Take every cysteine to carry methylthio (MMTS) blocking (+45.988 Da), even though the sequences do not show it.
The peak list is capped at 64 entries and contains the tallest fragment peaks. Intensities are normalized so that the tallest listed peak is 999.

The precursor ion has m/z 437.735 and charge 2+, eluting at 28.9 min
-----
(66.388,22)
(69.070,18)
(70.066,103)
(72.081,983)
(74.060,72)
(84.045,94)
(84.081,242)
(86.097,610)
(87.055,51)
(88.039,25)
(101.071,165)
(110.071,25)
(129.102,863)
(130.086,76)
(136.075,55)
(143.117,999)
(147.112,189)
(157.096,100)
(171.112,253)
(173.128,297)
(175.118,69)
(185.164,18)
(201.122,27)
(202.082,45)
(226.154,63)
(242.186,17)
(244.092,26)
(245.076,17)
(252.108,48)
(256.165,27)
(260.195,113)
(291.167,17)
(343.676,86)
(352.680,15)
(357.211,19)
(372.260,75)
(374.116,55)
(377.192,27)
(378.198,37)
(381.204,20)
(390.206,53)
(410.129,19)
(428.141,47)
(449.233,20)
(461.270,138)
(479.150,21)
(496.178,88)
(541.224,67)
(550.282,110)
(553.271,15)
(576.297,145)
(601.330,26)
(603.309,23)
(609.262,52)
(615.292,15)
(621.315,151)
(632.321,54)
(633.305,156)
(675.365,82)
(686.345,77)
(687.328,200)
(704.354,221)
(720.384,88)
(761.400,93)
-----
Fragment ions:
- y1, 147.112
- y2, 260.195
- y4, 461.270
- y5, 576.297
- y6, 704.354
- y6^2, 352.680
- b2, 171.112
- y1-18, 129.102
- y1-17, 130.086
- y2-18, 242.186
- y3-17, 357.211
- y6-18, 686.345
- y6-17, 687.328
- y6-18^2, 343.676
- a2, 143.117
- internal SN, 202.082
- internal QD, 244.092
- Imm-V, 72.081
- Imm-Q-17, 84.045
- Imm-K-17, 84.081
- Imm-L/I, 86.097
- Imm-N, 87.055
- Imm-D, 88.039
- Imm-Q, 101.071
Leading candidate: AVQDSNLK
Est. probability: 99%
Calculated monoisotopic mass: 873.4556 Da; Matched intensity: 70%; Backbone bonds with an ion: 5 of 7; Protein: Histidinol-phosphate aminotransferase (HIS5, P07172); Observed mass: 873.455 Da; Residues the ladder does not order: A1-V2, S5-N6

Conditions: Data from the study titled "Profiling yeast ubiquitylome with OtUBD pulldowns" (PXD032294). Sample from Saccharomyces cerevisiae. Conditions of this sample: material: whole cell lysate, affinity pulldown eluate; medium: YPD; time: mid-exponential phase. Digested with trypsin. Data acquired on Q Exactive.